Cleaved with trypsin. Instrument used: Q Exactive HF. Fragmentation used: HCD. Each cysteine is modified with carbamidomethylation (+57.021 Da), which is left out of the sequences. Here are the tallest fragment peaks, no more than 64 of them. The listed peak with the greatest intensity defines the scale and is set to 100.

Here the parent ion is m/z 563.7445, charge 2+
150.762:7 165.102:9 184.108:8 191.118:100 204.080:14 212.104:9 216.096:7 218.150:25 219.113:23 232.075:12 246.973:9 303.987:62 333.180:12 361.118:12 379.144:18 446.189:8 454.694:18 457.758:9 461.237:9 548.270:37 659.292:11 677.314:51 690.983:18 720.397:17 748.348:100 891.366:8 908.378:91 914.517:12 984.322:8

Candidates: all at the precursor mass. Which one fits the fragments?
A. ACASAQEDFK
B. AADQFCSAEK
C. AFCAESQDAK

Answer: C, AFCAESQDAK. The b and y ions that match come to 1 for A, 0 for B and 10 for C.

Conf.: firm, 99%
Fragment ions:
218.15  y2
333.18  y3
461.24  y4
548.27  y5
677.31  y6
748.35  y7
908.38  y8
454.69  y8++
219.11  b2
379.14  b3
659.29  y6-H2O
191.12  a2
204.08  int. CA-CO
232.08  int. CA
361.12  int. CAE